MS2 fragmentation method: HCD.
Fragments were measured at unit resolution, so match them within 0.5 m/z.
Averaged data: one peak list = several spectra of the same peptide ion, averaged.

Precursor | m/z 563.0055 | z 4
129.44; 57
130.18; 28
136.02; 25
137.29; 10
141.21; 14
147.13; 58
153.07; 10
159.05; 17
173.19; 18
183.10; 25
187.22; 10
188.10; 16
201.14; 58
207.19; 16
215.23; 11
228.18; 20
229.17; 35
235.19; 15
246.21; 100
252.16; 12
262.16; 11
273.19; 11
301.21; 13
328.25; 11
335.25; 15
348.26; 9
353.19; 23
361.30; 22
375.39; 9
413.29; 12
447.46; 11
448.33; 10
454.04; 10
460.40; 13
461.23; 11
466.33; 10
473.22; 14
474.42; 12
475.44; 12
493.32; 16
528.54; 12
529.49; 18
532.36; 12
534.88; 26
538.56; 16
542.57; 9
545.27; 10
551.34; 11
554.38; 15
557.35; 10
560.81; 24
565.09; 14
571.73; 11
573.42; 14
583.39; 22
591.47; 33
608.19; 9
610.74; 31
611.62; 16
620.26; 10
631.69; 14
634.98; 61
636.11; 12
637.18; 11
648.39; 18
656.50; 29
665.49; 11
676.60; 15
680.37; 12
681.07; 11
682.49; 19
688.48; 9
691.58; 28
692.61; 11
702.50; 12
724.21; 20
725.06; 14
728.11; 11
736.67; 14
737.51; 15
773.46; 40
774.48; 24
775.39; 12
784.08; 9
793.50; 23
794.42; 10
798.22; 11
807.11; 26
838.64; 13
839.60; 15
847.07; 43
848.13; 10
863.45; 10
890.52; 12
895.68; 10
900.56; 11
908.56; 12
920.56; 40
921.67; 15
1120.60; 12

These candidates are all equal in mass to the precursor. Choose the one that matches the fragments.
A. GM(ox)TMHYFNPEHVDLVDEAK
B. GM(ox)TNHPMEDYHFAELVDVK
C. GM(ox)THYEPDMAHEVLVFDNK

(B)

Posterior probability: 99%
Peak identities: 136.02 [Y immonium] | 147.13 [y1] | 228.18 [y2-H2O] | 229.17 [y2-NH3] | 246.21 [y2] | 361.30 [y3] | 460.40 [y4] | 529.49 [y9^2] | 573.42 [y5] | 610.74 [y10^2 or y15^3] | 665.49 [b11^2] | 702.50 [y6] | 773.46 [y7] | 847.07 [y14^2] | 895.68 [b15^2] | 920.56 [y8] | 921.67 [y8 isotope]